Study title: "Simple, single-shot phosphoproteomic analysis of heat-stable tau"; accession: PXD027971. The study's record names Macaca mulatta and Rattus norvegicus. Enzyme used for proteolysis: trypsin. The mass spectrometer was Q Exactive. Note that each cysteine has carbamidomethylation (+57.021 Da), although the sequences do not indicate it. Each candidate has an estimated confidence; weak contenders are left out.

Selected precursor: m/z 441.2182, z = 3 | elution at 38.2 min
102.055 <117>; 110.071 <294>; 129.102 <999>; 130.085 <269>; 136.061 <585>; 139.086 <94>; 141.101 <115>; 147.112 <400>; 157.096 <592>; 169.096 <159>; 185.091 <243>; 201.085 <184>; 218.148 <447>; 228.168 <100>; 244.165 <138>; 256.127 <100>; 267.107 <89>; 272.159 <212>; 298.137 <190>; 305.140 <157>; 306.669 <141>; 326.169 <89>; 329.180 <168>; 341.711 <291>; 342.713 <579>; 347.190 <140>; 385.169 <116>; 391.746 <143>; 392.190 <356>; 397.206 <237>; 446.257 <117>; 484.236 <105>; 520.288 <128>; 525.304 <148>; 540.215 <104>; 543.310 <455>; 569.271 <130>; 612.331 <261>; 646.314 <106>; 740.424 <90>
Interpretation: SPAEVKS(ph)PVEAK (99%)
Mods: phosphorylation on S7 | Theoretical neutral mass: 1320.6326 Da | Share of listed intensity explained: 67% | Backbone bonds with an ion: 10 of 11 | Taxon: Rattus norvegicus | Measured neutral mass: 1320.633 Da
What each peak is:
102.055	immonium E
129.102	y(1)-H2O
130.085	y(1)-NH3
141.101	int PA-CO
147.112	y(1)
157.096	a(2)
169.096	int PA
185.091	b(2)
201.085	int AE
218.148	y(2)
228.168	int VK
256.127	b(3)
272.159	y(5)++
298.137	int PAE
306.669	b(6)++
326.169	int PVE
329.180	y(3)-H2O
347.190	y(3)
385.169	b(4)
397.206	int PAEV
446.257	y(4)
484.236	b(5)
520.288	y(10)-H3PO4++
525.304	y(5)-H2O
543.310	y(5)
612.331	b(6)
740.424	y(7)-H3PO4